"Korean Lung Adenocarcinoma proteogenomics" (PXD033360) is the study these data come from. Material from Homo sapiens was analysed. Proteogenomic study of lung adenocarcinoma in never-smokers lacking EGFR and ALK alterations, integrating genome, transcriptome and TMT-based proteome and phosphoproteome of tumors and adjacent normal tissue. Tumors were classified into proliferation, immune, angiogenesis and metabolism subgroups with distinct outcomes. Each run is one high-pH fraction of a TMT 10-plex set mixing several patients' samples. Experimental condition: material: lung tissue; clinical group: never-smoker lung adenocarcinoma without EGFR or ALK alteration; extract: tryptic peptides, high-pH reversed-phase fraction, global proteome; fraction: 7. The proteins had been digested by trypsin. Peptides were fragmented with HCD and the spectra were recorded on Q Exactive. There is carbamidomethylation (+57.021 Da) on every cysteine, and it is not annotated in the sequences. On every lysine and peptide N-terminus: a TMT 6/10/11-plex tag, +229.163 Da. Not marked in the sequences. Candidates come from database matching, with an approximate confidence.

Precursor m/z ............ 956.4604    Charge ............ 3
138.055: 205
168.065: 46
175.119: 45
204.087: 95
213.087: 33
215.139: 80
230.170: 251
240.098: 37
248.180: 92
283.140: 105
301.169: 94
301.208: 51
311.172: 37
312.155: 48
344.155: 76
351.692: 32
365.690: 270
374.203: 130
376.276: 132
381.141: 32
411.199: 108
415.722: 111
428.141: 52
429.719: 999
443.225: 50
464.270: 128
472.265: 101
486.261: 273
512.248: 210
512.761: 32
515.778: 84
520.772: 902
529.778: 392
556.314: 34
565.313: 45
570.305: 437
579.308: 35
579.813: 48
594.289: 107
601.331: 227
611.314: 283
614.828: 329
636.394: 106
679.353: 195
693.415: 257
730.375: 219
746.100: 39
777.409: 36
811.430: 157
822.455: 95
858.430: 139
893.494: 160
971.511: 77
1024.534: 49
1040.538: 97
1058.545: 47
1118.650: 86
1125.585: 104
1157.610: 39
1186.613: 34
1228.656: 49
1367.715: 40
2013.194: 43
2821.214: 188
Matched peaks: 215.14 [internal IT] | 230.17 [cleaved tag] | 283.14 [internal PAN] | 301.17 [b3^2+] | 301.21 [b1] | 365.69 [b4^2+] | 411.20 [internal PANQ] | 429.72 [b5^2+] | 443.23 [y4-CH4SO] | 464.27 [b2] | 486.26 [b6^2+] | 520.77 [b7-H2O^2+] | 529.78 [b7^2+] | 570.31 [b8-H2O^2+] | 579.31 [b8^2+] | 579.81 [b8^2+ iso1] | 601.33 [b3] | 611.31 [y6-CH4SO] | 614.83 [b9^2+] | 679.35 [b10^2+] | 730.38 [b4] | 777.41 [b12-H2O^2+] | 858.43 [b5] | 971.51 [b6] | 1040.54 [b7-H2O] | 1058.55 [b7] | 1157.61 [b8] | 1228.66 [b9]
Call: AYHEQLSVAEITNACFEPANQM(ox)V
Match confidence: likely
Close rivals: AYHEQLSVAEITNACFEP(ox)ANQMV - long shot
Positional isomers that this scan does not fully resolve.
Precursor neutral mass: 2866.359 Da